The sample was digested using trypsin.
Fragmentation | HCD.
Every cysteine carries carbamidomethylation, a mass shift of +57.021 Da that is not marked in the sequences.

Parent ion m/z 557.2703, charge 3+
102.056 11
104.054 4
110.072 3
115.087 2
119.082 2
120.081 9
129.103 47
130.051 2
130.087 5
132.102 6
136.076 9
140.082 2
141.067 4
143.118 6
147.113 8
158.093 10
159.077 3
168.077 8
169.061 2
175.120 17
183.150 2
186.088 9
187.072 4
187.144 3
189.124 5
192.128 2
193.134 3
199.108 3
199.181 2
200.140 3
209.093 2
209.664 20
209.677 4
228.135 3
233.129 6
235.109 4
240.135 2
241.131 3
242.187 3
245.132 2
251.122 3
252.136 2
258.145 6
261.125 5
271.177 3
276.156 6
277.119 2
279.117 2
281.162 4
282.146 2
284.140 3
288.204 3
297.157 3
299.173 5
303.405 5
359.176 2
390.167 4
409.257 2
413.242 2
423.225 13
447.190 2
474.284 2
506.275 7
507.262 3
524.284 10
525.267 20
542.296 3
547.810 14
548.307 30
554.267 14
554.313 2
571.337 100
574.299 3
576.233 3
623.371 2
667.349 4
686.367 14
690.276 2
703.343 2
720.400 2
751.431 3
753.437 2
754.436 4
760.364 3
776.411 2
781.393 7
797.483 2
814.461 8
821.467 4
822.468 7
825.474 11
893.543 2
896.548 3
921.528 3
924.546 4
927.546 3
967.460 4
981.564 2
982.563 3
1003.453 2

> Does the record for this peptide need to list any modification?
No modifications to list.

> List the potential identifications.
NAKPYEGENLMFEK
Reliability: 99%
Alternatives: none

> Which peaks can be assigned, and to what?
102.056 -> Imm-E; 104.054 -> Imm-M; 120.081 -> Imm-F; 129.103 -> y1-H2O; 130.087 -> y1-NH3; 136.076 -> Imm-Y; 147.113 -> y1; 158.093 -> a2; 168.077 -> b2-H2O; 169.061 -> b2-NH3; 186.088 -> b2; 258.145 -> y2-H2O; 276.156 -> y2; 297.157 -> b3-NH3; 359.176 -> NLM internal; 390.167 -> PYE internal; 423.225 -> y3; 447.190 -> PYEG internal; 554.267 -> y4; 574.299 -> b5; 576.233 -> PYEGE internal; 667.349 -> y5; 690.276 -> PYEGEN internal; 703.343 -> b6; 760.364 -> b7; 781.393 -> y6; 967.460 -> y8; 1003.453 -> b9

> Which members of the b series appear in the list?
b2, b5, b6, b7 and b9.

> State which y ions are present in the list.
y1, y2, y3, y4, y5, y6 and y8.

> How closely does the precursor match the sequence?
The computed m/z is 557.2679; the error is therefore +4.4 ppm.

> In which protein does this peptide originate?
Glutamate dehydrogenase, mitochondrial (Gdh, P54385), residues 354 to 367.